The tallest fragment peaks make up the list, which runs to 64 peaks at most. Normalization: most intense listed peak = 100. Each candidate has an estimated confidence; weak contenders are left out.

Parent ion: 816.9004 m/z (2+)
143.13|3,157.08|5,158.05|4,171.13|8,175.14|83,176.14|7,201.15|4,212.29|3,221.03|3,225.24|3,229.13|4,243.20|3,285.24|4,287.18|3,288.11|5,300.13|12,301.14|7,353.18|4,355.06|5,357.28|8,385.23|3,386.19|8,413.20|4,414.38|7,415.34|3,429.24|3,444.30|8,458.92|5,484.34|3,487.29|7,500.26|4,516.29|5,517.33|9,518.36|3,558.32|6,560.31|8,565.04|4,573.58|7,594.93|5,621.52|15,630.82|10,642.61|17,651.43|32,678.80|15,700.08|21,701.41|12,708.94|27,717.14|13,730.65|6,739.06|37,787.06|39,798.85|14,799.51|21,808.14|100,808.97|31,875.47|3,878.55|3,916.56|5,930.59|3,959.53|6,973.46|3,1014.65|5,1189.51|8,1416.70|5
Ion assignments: y1-H2O = 157.08; y1 = 175.14; b4-NH3 = 429.24; y3 = 444.30; y7++ = 458.92; y8++ = 516.29; y10++ = 651.43; y11-H2O++ or b6-NH3 = 700.08; y11++ = 708.94; b6 = 717.14; p-H2O++ = 808.14; y7 = 916.56; b8 = 959.53; y8-NH3 = 1014.65; b10 = 1189.51; y11 = 1416.70
Best candidate: TDDNRDIETELRR
Confidence: confident, 99%
Mods: none; Elemental formula: C64H109N23O27; Theoretical neutral mass: 1631.7863 Da; Error: -0.0 ppm; Share of listed intensity explained: 45%; Neutral mass: 1631.786 Da; Order not fixed by the main ion series: T1-D2, N4-R5, I7-E8, T9-E10, L11-R12

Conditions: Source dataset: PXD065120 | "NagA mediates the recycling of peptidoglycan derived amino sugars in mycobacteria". The analysed material came from Mycolicibacterium smegmatis. Experimental condition: material: whole cells; medium: Middlebrook 7H9; time: mid-exponential phase (OD600 0.8); genotype: wild type. The enzyme used for digestion was trypsin. What were the spectra measured on? Orbitrap Fusion. Fragments were measured at unit resolution, so match them within 0.5 m/z.